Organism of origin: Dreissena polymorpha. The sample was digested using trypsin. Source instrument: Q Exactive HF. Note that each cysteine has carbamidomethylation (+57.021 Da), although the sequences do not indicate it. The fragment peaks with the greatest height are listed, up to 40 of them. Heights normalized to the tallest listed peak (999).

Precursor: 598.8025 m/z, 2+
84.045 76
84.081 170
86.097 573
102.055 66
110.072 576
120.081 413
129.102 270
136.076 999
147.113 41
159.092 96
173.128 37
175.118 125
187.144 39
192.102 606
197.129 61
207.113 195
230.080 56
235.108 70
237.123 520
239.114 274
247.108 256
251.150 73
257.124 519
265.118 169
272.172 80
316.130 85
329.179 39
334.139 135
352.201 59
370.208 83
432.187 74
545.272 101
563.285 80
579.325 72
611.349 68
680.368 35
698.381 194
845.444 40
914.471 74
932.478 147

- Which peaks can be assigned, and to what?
  Imm-L/I at 86.097; y1-H2O at 102.055; Imm-H at 110.072; Imm-F at 120.081; Imm-Y at 136.076; SF-CO internal at 207.113; SF internal at 235.108; a2 at 237.123; y2-H2O at 239.114; b2-H2O at 247.108; IH internal at 251.150; y2 at 257.124; b2 at 265.118; SGAL internal at 329.179; b3-H2O at 334.139; y3-H2O at 352.201; y3 at 370.208; y6 at 611.349; y7-H2O at 680.368; y7 at 698.381; y8 at 845.444; y9-H2O at 914.471; y9 at 932.478

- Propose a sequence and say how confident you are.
  YTSFSGALIHT (99%)

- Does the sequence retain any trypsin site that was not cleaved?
  None were missed.

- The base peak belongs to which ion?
  m/z 136.076 is Imm-Y: the immonium ion of tyrosine.

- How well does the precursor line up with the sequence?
  That is an error of +2.6 ppm, since the calculated m/z is 598.8009.